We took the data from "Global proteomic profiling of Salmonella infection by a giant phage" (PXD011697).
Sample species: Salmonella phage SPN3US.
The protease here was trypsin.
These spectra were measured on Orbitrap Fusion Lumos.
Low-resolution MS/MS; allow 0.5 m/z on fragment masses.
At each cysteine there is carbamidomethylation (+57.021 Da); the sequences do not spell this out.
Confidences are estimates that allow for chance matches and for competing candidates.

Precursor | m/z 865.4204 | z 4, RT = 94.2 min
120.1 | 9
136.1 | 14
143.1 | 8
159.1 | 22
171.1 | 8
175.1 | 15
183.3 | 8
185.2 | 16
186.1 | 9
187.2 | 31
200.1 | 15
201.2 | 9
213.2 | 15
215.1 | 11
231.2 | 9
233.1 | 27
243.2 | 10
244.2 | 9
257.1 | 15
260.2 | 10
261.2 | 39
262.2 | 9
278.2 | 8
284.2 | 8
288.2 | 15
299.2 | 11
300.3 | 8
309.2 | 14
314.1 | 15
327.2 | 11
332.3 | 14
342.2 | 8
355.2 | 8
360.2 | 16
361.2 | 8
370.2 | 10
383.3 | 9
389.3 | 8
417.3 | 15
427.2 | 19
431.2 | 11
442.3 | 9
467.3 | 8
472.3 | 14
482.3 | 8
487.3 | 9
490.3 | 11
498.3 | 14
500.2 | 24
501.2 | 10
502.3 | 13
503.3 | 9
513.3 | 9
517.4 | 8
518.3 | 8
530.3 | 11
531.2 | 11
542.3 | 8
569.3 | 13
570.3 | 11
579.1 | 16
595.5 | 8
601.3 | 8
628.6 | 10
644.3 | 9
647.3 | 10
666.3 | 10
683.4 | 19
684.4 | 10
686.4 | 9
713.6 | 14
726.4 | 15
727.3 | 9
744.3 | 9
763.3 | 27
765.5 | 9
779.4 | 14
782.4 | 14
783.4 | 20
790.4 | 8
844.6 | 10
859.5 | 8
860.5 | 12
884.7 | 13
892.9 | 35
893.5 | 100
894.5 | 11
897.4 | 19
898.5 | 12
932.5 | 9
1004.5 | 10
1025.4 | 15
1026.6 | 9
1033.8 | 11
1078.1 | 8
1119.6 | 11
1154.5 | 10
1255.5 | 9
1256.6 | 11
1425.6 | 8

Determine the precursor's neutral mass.
The m/z less the proton mass (1.00728), all multiplied by 4, is 3457.652 Da.

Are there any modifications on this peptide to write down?
No, there is none to report.

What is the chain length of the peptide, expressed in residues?
Its length is 32 residues.

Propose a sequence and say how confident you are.
ETTWFNPGATSLAQGLPYVGLTEQDVNAAHDR, 0.99

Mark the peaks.
892.9: y16++, 500.2: b4-H2O, 159.1: imm. W, 897.4: y8, 683.4: y6, 427.2: y3, 175.1: y1, 1025.4: y9, 314.1: b3-H2O, 136.1: imm. Y, 782.4: y7, 498.3: y4, 779.4: b6, 332.3: b3, 569.3: y5, 898.5: y8 13C, 490.3: a4, 1154.5: y10, 666.3: y6-NH3, 1004.5: b9, 647.3: b5-H2O, 684.4: y6 13C, 844.6: y15++, 501.2: b4-H2O 13C, 513.3: y9++, 1255.5: y11, 120.1: imm. F, 1026.6: y9 13C, 1425.6: y13, 467.3: b8++, 518.3: b4, 342.2: y6++

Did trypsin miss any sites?
Zero.

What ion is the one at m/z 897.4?
Identity of m/z 897.4: y8 - the last 8 residues (DVNAAHDR), charge 1+.

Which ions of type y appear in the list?
y1, y3, y4, y5, y6, y7, y8, y9, y10, y11, y13, y15 and y16.

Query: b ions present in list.
b3, b4, b6, b8 and b9.